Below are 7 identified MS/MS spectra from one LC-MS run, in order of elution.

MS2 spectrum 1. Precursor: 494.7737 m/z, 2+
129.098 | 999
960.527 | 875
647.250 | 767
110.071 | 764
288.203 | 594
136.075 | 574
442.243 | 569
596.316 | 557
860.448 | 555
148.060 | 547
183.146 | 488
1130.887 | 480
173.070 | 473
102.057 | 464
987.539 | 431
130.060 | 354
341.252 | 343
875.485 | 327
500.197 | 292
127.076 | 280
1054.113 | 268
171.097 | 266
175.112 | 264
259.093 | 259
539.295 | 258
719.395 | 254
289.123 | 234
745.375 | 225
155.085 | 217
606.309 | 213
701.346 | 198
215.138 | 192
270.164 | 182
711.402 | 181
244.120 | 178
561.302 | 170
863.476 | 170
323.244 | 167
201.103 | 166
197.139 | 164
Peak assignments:
y2: 288.203
y8: 860.448
b7: 701.346
y5: 561.302
Peptide candidates:
1. KGEISADLR	90%
Calculated monoisotopic mass: 987.5349 Da; Stretches of unproven order: G2-I4, S5-D7, L8-R9

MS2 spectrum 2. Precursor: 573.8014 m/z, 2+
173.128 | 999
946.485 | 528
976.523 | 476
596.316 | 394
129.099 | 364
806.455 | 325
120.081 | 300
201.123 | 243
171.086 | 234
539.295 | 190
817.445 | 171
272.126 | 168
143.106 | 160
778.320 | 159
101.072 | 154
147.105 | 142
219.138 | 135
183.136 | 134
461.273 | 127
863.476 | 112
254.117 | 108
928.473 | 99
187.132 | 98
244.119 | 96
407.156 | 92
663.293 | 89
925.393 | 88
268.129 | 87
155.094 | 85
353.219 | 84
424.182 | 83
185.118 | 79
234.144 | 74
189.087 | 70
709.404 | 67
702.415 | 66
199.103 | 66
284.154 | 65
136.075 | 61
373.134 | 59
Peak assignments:
a2: 173.128
y8: 946.485
b2: 201.123
y7: 817.445
immonium Q: 101.072
y4: 461.273
y8-18: 928.473
y2: 234.144
y6: 702.415
int. EDQ: 373.134
Peptide candidates:
1. TVEDQINLSK	99%
Calculated monoisotopic mass: 1145.5928 Da; Stretches of unproven order: T1-V2, Q5-I6, N7-L8, S9-K10

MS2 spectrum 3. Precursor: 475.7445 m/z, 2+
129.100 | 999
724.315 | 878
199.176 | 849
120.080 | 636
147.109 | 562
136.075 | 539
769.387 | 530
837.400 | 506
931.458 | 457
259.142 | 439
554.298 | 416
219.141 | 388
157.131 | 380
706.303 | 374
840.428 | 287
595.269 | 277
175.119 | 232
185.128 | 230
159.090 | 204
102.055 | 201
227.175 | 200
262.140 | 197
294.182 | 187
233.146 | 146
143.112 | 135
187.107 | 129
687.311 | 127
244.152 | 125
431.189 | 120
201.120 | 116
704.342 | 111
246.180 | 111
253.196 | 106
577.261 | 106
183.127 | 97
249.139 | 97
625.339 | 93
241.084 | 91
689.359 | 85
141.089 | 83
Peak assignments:
y6: 724.315
immonium F: 120.080
y7: 837.400
y6-18: 706.303
y5: 595.269
immonium E: 102.055
b2: 227.175
y2: 262.140
y5-18: 577.261
Peptide candidates:
1. LLEEGFDK	98%
Calculated monoisotopic mass: 949.4757 Da; Stretches of unproven order: E4-F6, D7-K8

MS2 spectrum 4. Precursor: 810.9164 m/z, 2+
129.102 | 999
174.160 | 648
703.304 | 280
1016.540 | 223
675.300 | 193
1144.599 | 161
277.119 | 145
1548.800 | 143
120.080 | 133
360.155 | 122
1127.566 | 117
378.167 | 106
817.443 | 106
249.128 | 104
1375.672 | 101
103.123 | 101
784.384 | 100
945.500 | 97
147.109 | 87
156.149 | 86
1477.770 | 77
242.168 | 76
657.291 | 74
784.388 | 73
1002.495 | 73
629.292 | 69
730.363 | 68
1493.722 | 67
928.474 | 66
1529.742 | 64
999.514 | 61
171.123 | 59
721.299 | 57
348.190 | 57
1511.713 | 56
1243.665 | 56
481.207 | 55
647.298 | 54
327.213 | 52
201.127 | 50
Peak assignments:
y1-18: 129.102
y9: 1016.540
y10: 1144.599
b2: 277.119
immonium F: 120.080
b3-18: 360.155
y10-17: 1127.566
b3: 378.167
y7: 817.443
y8: 945.500
y8-17: 928.474
y9-17: 999.514
y3: 348.190
y11: 1243.665
Peptide candidates:
1. FETVQAQINELNSK	99%
Calculated monoisotopic mass: 1619.8155 Da; Stretches of unproven order: F1-E2, I8-L11, N12-K14

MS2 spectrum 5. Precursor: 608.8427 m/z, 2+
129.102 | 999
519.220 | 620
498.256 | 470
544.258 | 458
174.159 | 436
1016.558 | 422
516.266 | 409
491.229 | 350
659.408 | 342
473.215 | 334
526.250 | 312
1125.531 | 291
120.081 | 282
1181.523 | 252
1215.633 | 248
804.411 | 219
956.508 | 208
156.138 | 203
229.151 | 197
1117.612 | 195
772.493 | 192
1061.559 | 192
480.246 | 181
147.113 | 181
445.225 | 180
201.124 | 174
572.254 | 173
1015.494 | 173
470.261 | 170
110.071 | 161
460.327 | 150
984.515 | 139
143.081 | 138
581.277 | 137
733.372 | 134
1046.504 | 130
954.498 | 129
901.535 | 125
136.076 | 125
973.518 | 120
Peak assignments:
y1-18: 129.102
y9: 1016.558
y6: 659.408
y10: 1117.612
y7: 772.493
y1: 147.113
b2: 201.124
y8: 901.535
Peptide candidates:
1. VTDELAQSLLK	99%
Calculated monoisotopic mass: 1215.6711 Da; Stretches of unproven order: A6-L10

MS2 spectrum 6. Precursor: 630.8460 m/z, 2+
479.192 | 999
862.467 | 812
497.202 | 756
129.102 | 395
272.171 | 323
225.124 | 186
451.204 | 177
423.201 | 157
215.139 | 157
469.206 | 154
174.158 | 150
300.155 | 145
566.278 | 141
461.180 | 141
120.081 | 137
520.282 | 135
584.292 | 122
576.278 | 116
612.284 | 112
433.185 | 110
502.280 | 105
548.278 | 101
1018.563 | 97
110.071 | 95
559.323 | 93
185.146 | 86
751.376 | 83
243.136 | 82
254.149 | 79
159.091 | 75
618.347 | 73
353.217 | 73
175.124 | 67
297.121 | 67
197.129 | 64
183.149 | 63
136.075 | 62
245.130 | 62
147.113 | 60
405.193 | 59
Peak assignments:
y8: 862.467
y1-18: 129.102
b2-18: 225.124
a2: 215.139
b3: 300.155
immonium F: 120.081
y10: 1018.563
b2: 243.136
int. GVP: 254.149
y6: 618.347
y1: 147.113
Peptide candidates:
1. ELGVPFIEASAK	90%
Calculated monoisotopic mass: 1259.6762 Da; Stretches of unproven order: E1-L2, P5-F6, I7-A11

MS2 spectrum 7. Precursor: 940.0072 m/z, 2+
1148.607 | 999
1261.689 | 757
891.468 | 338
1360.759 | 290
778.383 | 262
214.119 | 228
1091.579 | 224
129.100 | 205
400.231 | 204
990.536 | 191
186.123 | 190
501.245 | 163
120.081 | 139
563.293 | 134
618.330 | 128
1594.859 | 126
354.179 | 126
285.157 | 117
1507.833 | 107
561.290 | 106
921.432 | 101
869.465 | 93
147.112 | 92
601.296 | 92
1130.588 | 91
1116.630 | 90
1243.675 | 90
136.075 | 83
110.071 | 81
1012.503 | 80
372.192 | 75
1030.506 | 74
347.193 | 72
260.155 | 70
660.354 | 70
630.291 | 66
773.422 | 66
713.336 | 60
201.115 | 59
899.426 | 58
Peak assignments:
y10: 1148.607
y11: 1261.689
y7: 891.468
y12: 1360.759
y6: 778.383
b2: 214.119
y9: 1091.579
y3: 400.231
y8: 990.536
a2: 186.123
b5-18: 501.245
immonium F: 120.081
y4: 563.293
b6: 618.330
y14: 1594.859
b4-18: 354.179
b3: 285.157
y13: 1507.833
b6-17: 601.296
y10-18: 1130.588
y11-18: 1243.675
immonium Y: 136.075
b4: 372.192
Peptide candidates:
1. NVASFVLGTVISQYPQR	99%
Calculated monoisotopic mass: 1877.9999 Da; Stretches of unproven order: N1-V2, S12-Q13, P15-R17
Probably co-isolated: SATIEEQTGLIVDSLDDQQLVDVAEK (3+, m/z 939.47): y1 147.112, y3 347.193, y5 561.290, y6 660.354, b10 1030.506

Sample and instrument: The peptides result from digestion with trypsin.